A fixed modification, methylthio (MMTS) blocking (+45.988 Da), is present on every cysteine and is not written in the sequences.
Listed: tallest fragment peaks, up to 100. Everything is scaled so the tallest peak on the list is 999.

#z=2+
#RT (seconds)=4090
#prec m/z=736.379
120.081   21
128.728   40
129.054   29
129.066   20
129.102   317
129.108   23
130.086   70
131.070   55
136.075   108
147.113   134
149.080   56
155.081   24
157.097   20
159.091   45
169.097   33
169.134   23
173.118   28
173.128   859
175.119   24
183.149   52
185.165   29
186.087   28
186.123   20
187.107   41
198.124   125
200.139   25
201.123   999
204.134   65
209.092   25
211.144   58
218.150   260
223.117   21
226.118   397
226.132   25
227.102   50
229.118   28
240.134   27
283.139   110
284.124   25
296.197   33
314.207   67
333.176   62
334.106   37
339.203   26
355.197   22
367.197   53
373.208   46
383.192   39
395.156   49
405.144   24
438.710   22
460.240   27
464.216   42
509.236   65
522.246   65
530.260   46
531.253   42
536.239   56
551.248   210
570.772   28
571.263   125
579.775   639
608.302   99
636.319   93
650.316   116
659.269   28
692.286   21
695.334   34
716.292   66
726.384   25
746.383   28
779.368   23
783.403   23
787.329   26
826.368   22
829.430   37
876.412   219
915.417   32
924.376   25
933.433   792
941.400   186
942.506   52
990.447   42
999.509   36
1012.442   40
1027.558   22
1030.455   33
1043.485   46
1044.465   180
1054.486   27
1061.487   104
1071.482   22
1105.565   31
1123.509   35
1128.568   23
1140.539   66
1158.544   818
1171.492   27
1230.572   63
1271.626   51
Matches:
* TVLPQGPEVSMDAK [good, 90%]
PTMs: none; Formula: C63H106N16O22S; Monoisotopic mass: 1470.7388 Da; Intensity explained: 80%; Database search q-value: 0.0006; Protein match: C2 NT-type domain-containing protein (AXG93_2884s1090, A0A176WNA3); Taxon: Marchantia polymorpha; Precursor neutral mass: 1470.743 Da; Order not fixed by the main ion series: T1-V2, P7-E8
Peak assignments: 201.12 (b2+) | 173.13 (a2+) | 1158.54 (y11+) | 933.43 (y9+) | 579.78 (y11++) | 226.12 (int PQ) | 129.10 (y1-H2O+) | 218.15 (y2+) | 876.41 (y8+) | 551.25 (y5+) | 1044.47 (y10-NH3+) | 147.11 (y1+) | 198.12 (int PQ-CO) | 571.26 (y11-NH3++) | 650.32 (y6+) | 283.14 (int PQG) | 1061.49 (y10+) | 608.30 (int PQGPEV) | 636.32 (y12++) | 130.09 (y1-NH3+) | 314.21 (b3+) | 1140.54 (y11-H2O+) | 509.24 (int PQGPE) | 522.25 (y10-H2O++) | 333.18 (y3+) | 211.14 (int LP) | 183.15 (int LP-CO) | 1271.63 (y12+) | 227.10 (int PE) | 1043.49 (y10-H2O+) | 464.22 (y4+) | 531.25 (y10++) | 187.11 (int VS) | 383.19 (int GPEV) | 334.11 (int SMD) | 296.20 (b3-H2O+) | 169.10 (int VS-H2O) | 915.42 (y9-H2O+) | 659.27 (int PEVSMD) | 229.12 (int EV) | 186.09 (int QG) | 570.77 (y11-H2O++) | 339.20 (int LPQ) | 209.09 (int PE-H2O) | 284.12 (int GPE) | 200.14 (y2-H2O+) | 155.08 (int GP) | 405.14 (int SMDA) | 438.71 (y8++)

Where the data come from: This sample is of Marchantia polymorpha origin. The peptides come from proteins digested with trypsin. These are HCD spectra acquired on Orbitrap Exploris 480.